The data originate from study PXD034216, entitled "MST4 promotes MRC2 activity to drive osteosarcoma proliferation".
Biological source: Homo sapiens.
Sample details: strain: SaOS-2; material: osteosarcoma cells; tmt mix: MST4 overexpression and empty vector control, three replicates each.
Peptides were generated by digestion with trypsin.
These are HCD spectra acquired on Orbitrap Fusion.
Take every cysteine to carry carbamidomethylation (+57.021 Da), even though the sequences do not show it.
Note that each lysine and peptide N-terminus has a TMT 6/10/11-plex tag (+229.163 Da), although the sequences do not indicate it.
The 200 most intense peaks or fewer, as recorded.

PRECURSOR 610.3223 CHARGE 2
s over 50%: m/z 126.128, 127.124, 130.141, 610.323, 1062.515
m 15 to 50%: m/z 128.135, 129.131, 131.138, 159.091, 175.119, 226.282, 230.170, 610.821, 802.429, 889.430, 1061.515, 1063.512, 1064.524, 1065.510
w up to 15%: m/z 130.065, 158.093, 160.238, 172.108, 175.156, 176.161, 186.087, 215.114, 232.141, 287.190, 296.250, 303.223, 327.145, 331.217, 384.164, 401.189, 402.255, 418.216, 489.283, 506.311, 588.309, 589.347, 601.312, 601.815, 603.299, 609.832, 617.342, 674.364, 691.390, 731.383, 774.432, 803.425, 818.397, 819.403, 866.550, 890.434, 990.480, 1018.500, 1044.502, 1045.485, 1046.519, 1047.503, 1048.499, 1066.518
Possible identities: {"TASQGQWGR": "very high"}
Theoretical neutral mass: 1218.6308 Da
Intensity explained: 70%
Bonds covered: 8 of 8
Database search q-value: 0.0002
Protein match: 7-dehydrocholesterol reductase (DHCR7, Q9UBM7)
Residues: 23-31
Species: Homo sapiens
Order not shown by the fragments: none
Assignments: [(126.128, "reporter"), (127.124, "reporter"), (128.135, "reporter"), (129.131, "reporter"), (130.141, "reporter"), (131.138, "reporter"), (158.093, "y1-NH3"), (159.091, "imm W"), (175.119, "y1"), (186.087, "QG internal"), (215.114, "y2-NH3"), (230.170, "cleaved tag"), (232.141, "y2"), (303.223, "a1"), (331.217, "b1"), (401.189, "y3-NH3"), (402.255, "b2"), (418.216, "y3"), (489.283, "b3"), (589.347, "a4"), (601.312, "parent-H2O²⁺"), (601.815, "parent-H2O²⁺ 13C"), (603.299, "y5"), (610.323, "parent²⁺"), (610.821, "parent²⁺ 13C"), (617.342, "b4"), (674.364, "b5"), (774.432, "a6"), (802.429, "b6"), (803.425, "b6 13C"), (818.397, "y7"), (819.403, "y7 13C"), (889.430, "y8"), (890.434, "y8 13C")]